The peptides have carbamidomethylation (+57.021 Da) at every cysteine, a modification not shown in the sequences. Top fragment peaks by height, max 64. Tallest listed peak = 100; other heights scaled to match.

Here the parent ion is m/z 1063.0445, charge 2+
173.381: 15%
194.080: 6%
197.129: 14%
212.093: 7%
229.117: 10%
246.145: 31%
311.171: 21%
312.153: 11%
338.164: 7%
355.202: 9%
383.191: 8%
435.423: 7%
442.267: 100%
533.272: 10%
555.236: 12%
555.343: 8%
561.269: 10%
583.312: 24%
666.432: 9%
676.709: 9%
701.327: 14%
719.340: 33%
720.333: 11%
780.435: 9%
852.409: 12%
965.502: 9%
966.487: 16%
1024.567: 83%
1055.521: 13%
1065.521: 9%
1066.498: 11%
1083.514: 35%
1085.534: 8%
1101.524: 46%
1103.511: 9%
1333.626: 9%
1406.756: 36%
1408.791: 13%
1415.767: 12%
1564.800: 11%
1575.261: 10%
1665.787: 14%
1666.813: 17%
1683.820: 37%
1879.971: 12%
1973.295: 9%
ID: GDFQIGTPEGVPLGSDIPVNL [0.90]
Mods: none; Formula: C95H149N23O32; Error: +0.3 ppm; Matched intensity: 69%; Precursor neutral mass: 2124.074 Da; Specificity: one end was not made by the enzyme; Order not fixed by the main ion series: G1-I5, G6-T7, P8-V11, P12-D16, P18-V19, N20-L21
Fragment ions: 197.13 is internal VP, 229.12 is y2-NH3, 246.15 is y2, 311.17 is internal PVN, 383.19 is internal PEGV, 442.27 is y4, 533.27 is a5, 555.34 is y5, 561.27 is b5, 583.31 is internal PLGSDI, 701.33 is b7-H2O, 719.34 is b7, 1024.57 is y10, 1083.51 is b11-H2O, 1101.52 is b11, 1406.76 is y14, 1564.80 is y16, 1665.79 is b17-H2O, 1666.81 is b17-NH3, 1683.82 is b17, 1879.97 is b19

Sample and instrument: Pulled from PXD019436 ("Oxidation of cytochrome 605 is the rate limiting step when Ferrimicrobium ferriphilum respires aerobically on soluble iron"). Organism of origin: Ferrimicrobium acidiphilum DSM 19497. Sample conditions: strain: DSM 19497; material: cells. The sample was digested using trypsin. How were the spectra acquired? On Orbitrap Fusion, using HCD.